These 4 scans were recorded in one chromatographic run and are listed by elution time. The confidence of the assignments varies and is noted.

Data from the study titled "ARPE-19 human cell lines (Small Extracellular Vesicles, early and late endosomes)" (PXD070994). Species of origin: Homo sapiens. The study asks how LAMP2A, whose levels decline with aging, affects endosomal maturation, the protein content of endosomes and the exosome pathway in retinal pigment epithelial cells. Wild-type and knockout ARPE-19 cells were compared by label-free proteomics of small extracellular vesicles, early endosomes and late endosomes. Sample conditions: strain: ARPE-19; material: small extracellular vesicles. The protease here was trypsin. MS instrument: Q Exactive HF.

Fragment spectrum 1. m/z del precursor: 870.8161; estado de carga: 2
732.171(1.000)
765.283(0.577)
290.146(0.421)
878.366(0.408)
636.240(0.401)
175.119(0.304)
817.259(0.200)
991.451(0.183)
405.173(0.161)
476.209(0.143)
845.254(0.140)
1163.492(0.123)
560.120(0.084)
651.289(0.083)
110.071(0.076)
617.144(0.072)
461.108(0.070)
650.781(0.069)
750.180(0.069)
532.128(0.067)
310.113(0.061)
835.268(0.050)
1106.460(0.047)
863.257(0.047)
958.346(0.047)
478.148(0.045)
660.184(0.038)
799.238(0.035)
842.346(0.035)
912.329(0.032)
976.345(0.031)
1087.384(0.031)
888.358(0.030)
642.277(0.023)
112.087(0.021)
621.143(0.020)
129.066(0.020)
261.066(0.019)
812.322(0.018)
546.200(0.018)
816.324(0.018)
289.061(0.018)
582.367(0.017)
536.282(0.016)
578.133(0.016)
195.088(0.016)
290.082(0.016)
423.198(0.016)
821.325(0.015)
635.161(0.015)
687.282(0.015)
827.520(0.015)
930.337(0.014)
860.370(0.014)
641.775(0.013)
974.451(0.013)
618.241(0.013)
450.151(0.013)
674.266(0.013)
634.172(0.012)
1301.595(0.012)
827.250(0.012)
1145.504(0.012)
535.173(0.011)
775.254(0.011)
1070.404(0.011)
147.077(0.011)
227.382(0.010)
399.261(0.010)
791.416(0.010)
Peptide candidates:
1. EC[Carbamidomethyl]C[Trioxidation]HGDLLEC[Carbamidomethyl]ADDR	fairly confident, 90%
Assigned peaks:
175.12 y1 +R
290.15 y2 +D
405.17 y3 +D
476.21 y4 +A
636.24 y5 +C[Carbamidomethyl]
765.28 y6 +E
878.37 y7 +L
991.45 y8 +L
1163.49 y10 +GD
650.78 y11++ +H
290.08 b2 +EC[Carbamidomethyl]
578.13 b4 +C[Trioxidation]H
750.18 b6 +GD
863.26 b7 +L
976.35 b8 +L
641.78 y11-H2O++
560.12 b4-H2O
617.14 b5-H2O
732.17 b6-H2O
845.25 b7-H2O
958.35 b8-H2O
1087.38 b9-H2O
835.27 a7
195.09 int(HG)
261.07 int(C[Trioxidation]H-CO)
289.06 int(C[Trioxidation]H)
310.11 int(HGD)
423.20 int(HGDL)
461.11 int(C[Trioxidation]HGD)
110.07 immonium H
112.09 immonium R-NH3
651.29 y11++ 13C

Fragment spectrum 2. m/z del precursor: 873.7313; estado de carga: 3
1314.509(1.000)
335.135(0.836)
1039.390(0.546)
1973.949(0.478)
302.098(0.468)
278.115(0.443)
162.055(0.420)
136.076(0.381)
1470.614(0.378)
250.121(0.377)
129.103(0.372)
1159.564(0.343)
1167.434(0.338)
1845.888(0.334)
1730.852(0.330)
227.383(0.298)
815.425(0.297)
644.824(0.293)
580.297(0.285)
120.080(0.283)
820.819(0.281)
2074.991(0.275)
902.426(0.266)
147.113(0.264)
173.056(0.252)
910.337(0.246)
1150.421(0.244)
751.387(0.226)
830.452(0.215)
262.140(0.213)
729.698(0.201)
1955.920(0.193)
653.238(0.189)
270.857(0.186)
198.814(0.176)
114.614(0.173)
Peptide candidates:
1. DGEDQTQDTELVETRPAGD[Dehydrated]GTFQK	doubtful, 20%
2. DGEDQTQDTELVETRPAGDGT[Dehydrated]FQK	doubtful, 10%
3. anything else	leaning, 70%
The site of the modification is ambiguous.
Assigned peaks (best match):
147.11 y1 +K
902.43 y9
1159.56 y11 +TR
580.30 y11++
644.82 y12++ +E
815.43 y15++ +ELV
1730.85 y16 +T
1845.89 y17 +D
1973.95 y18 +Q
2074.99 y19 +T
173.06 b2 +DG
302.10 b3 +E
129.10 y1-H2O
1955.92 y18-H2O
1314.51 b12-NH3
120.08 immonium F

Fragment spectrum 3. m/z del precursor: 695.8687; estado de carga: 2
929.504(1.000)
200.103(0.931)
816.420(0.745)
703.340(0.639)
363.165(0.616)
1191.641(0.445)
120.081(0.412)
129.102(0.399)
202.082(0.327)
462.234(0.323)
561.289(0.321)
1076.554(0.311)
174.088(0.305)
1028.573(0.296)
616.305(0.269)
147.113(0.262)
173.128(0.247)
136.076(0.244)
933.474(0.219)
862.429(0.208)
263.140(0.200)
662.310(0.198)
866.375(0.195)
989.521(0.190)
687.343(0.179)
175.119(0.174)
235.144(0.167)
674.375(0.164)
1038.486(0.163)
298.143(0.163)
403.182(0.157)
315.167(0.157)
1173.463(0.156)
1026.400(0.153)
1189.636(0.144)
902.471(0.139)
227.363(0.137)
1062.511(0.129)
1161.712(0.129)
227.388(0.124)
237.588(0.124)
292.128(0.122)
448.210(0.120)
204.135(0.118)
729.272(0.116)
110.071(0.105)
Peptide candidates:
1. YQAVTAT[Dehydrated]LEEKR	tentative, 50%
2. YQAVT[Dehydrated]ATLEEKR	doubtful, 35%
The site of the modification is ambiguous.
Assigned peaks (best match):
175.12 y1 +R
561.29 y4 +EEK
674.38 y5 +L
929.50 y8 +TAT[Dehydrated]
1028.57 y9 +V
292.13 b2 +YQ
363.17 b3 +A
462.23 b4 +V
616.31 b6-H2O
687.34 p-NH3++
136.08 immonium Y

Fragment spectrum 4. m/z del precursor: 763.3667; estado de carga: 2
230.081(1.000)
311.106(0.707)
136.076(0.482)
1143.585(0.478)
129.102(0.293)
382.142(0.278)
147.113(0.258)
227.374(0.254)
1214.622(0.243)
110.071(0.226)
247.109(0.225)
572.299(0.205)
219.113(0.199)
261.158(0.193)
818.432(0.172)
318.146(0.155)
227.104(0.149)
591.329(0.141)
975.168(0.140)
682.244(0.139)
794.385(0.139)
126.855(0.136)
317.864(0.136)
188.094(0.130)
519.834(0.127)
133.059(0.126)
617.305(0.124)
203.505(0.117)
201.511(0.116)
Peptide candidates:
1. YM[Oxidation]APEVLDESLNK isolated at M+1	fairly confident, 85%
2. anything else	doubtful, 15%
Assigned peaks:
147.11 y1 +K
261.16 y2 +N
818.43 y7
1143.59 y10 +PEV
572.30 y10++
1214.62 y11 +A
311.11 b2 +YM[Oxidation]
382.14 b3 +A
129.10 y1-H2O
247.11 b2-CH4SO
318.15 b3-CH4SO
227.10 int(PE)
136.08 immonium Y